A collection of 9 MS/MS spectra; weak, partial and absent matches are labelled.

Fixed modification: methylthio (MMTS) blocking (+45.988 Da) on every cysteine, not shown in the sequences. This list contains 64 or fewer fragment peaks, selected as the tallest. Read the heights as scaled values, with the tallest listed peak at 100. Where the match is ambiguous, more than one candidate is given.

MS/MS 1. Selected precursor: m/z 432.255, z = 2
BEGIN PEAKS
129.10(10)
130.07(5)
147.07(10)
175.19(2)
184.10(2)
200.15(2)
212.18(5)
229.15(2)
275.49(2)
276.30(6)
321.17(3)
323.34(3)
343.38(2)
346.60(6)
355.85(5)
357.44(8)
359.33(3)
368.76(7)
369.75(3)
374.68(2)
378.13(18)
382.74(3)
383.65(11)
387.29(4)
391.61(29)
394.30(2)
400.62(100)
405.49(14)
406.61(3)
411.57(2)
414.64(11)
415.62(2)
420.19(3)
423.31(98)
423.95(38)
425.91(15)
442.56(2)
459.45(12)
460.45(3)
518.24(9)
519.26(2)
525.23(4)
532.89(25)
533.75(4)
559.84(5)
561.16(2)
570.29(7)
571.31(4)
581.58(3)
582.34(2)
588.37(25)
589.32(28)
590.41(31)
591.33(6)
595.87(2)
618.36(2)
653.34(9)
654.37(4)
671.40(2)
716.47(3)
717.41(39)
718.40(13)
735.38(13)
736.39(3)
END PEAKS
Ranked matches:
  M(+15.99)KEIAKK (prob. 95%)
Labelled peaks: [(129.10, "y1-H2O"), (147.07, "y1"), (276.30, "b2"), (423.31, "p-H2O^2"), (459.45, "y4"), (460.45, "y4+i"), (518.24, "b4"), (519.26, "b4+i"), (588.37, "y5"), (589.32, "b5"), (716.47, "y6"), (717.41, "b6"), (718.40, "b6+i")]

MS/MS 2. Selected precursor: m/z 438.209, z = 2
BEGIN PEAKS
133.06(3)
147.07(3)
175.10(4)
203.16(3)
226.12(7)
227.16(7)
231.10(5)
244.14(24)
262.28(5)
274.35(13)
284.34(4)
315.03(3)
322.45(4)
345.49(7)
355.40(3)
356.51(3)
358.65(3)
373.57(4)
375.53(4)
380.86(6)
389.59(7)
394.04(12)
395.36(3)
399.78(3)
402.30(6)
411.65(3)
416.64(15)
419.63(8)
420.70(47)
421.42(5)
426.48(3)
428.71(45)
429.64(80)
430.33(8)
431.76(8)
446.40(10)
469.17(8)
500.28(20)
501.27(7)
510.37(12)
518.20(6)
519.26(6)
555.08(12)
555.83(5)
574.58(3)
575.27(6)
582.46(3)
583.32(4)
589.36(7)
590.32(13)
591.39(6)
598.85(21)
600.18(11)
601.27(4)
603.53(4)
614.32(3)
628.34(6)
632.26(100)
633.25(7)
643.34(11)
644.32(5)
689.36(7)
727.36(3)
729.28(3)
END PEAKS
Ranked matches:
  DQGEALDK (prob. 95%)
Labelled peaks: [(147.07, "y1"), (226.12, "b2-H2O"), (244.14, "b2"), (262.28, "y2"), (429.64, "p-H2O^2"), (430.33, "b4"), (446.40, "y4"), (632.26, "y6"), (633.25, "y6+i"), (729.28, "b7")]

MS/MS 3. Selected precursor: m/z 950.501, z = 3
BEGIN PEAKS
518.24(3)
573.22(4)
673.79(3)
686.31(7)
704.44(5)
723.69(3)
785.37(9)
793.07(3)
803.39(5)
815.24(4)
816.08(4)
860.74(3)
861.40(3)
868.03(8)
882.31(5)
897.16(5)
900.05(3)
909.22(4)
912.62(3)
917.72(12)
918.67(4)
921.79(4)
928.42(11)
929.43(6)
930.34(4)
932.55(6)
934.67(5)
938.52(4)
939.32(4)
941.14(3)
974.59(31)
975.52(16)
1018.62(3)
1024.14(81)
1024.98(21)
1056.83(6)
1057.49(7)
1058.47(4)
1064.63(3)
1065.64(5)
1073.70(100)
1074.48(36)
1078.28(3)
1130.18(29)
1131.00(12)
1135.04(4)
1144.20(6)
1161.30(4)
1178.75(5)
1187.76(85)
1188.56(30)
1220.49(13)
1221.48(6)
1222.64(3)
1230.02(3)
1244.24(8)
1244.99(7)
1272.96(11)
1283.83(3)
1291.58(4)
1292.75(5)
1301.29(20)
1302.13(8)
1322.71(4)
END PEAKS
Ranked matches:
  TFGGIDIVVNNASAIMLTGTLETPMKR (prob. 90%)
Labelled peaks: [(573.22, "b6-H2O"), (686.31, "b7-H2O"), (704.44, "b7"), (785.37, "b8-H2O"), (803.39, "b8"), (917.72, "y17^2"), (974.59, "y18^2"), (1024.14, "y19^2"), (1073.70, "y20^2"), (1130.18, "y21^2"), (1187.76, "y22^2"), (1244.24, "y23^2"), (1272.96, "y24^2"), (1301.29, "y25^2")]

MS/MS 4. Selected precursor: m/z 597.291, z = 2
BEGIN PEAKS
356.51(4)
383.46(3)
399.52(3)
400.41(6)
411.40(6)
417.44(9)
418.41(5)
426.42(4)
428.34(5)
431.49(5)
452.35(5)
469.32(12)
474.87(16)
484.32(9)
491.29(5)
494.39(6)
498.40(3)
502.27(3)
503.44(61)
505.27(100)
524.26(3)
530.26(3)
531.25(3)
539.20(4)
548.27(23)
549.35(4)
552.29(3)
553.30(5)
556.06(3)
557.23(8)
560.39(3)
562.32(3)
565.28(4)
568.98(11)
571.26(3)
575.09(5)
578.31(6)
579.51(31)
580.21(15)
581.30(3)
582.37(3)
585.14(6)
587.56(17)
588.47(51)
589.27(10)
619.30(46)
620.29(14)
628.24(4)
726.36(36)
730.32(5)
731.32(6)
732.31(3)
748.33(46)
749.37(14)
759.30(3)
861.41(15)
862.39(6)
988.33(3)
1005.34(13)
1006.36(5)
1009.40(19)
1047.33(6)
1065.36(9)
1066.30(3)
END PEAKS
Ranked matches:
  GMGSLEAMNRK (prob. 99%)
Labelled peaks: [(474.87, "y8^2"), (503.44, "y9^2"), (530.26, "y4-H2O"), (548.27, "y4"), (549.35, "y4+i"), (557.23, "b6-H2O"), (568.98, "y10^2"), (588.47, "p-H2O^2"), (619.30, "y5"), (620.29, "y5+i"), (628.24, "b7-H2O"), (730.32, "y6-H2O"), (731.32, "y6-NH3"), (732.31, "y6-NH3+i"), (748.33, "y6"), (749.37, "y6+i"), (759.30, "b8-H2O"), (861.41, "y7"), (862.39, "y7+i"), (1005.34, "y9"), (1006.36, "y9+i")]

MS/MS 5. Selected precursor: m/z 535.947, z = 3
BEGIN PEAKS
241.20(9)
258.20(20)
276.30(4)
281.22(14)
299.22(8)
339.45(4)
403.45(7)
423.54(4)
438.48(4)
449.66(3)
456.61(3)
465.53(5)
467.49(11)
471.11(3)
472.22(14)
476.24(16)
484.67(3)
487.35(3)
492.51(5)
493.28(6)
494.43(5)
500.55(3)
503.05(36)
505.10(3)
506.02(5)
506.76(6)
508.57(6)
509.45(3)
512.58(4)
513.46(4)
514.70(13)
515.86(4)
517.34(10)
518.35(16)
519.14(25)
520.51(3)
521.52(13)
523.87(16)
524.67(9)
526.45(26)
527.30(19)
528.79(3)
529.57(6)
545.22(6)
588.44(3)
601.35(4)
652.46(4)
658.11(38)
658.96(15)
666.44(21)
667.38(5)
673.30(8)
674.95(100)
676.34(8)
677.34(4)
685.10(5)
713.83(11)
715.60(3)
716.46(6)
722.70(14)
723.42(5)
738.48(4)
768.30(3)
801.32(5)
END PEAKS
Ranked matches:
  TRPPPQQQQNQQR (prob. 95%)
Labelled peaks: [(241.20, "b2-NH3"), (258.20, "b2"), (467.49, "b8^2"), (545.22, "y4"), (673.30, "y5"), (674.95, "y11^2"), (801.32, "y6")]

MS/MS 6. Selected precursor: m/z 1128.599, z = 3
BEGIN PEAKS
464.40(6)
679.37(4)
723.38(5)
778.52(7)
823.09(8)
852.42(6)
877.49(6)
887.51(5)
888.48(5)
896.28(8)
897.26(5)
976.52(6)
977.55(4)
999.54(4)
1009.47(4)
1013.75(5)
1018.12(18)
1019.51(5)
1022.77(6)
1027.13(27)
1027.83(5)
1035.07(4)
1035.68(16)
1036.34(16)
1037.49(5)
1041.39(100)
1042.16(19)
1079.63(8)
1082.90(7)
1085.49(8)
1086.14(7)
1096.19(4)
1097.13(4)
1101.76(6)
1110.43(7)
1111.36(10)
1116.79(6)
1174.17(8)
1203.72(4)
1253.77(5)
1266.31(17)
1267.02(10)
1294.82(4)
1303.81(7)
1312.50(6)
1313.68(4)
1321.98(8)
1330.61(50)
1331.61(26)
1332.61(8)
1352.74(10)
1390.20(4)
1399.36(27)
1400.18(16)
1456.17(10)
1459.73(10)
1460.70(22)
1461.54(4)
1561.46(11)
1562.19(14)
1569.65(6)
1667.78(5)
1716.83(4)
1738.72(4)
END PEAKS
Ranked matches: unassigned

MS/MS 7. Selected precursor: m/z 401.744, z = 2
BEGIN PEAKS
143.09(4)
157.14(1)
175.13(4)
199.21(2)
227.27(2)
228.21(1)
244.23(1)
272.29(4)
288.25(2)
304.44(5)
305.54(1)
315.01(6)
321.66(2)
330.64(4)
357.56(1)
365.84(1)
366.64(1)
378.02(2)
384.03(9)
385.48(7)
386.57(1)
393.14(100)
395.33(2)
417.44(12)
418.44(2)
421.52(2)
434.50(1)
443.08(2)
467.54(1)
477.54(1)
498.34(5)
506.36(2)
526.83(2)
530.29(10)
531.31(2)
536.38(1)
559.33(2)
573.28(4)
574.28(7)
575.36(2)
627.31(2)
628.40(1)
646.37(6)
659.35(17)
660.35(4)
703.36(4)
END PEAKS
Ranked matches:
  VGSGTLLR (prob. 60%)
Labelled peaks: [(175.13, "y1"), (384.03, "b5-H2O"), (393.14, "p-H2O^2"), (646.37, "y6"), (703.36, "y7")]

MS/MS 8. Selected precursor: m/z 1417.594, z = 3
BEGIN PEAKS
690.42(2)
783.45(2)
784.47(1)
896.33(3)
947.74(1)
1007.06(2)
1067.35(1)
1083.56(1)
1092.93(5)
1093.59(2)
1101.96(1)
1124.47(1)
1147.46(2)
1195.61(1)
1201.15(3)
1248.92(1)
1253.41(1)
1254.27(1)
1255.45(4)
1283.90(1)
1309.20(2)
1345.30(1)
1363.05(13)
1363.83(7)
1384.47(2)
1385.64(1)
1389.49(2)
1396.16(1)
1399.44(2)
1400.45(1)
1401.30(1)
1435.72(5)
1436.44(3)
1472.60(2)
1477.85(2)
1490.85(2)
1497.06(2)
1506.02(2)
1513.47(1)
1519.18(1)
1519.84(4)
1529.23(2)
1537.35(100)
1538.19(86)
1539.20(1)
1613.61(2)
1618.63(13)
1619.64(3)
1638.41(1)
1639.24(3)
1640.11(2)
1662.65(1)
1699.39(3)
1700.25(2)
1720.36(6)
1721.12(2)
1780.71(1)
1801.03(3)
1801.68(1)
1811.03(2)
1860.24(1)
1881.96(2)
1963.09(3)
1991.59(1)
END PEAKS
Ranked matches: none found

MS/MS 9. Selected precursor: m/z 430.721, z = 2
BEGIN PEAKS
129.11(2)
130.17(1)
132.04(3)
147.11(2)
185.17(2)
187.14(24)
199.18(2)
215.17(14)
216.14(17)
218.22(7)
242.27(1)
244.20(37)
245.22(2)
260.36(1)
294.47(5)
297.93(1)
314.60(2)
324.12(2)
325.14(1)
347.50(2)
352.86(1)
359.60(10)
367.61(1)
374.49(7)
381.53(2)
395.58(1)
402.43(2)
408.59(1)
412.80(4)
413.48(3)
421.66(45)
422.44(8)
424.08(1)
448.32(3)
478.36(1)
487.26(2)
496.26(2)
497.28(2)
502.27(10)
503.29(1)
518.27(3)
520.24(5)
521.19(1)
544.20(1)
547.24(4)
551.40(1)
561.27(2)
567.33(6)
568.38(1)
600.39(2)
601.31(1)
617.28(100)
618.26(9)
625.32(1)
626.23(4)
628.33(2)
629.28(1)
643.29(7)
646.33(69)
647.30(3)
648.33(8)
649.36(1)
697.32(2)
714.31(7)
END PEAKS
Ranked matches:
  GWDQGVAK (prob. 90%)
Labelled peaks: [(147.11, "y1"), (216.14, "a2"), (218.22, "y2"), (244.20, "b2"), (402.43, "y7^2"), (421.66, "p-H2O^2"), (502.27, "y5"), (503.29, "y5+i"), (617.28, "y6"), (618.26, "y6+i"), (626.23, "b6-NH3"), (643.29, "b6"), (697.32, "b7-NH3"), (714.31, "b7")]

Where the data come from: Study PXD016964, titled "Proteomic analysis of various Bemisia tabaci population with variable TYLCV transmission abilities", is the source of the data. The sample is from Bemisia tabaci. Adults ground in liquid nitrogen, TCA-acetone precipitation, urea solubilisation, DTT reduction, MMTS blocking, trypsin digestion, SPE desalting; nanoLC C18 on LTQ Orbitrap Velos, top-10 DDA, triplicate injections with blanks. Sample details: material: whole adult insects; medium: cotton seedlings. Proteolysis was carried out with trypsin. Mass spectrometer: LTQ Orbitrap Velos. MS2 resolution: low (0.5 m/z tolerance).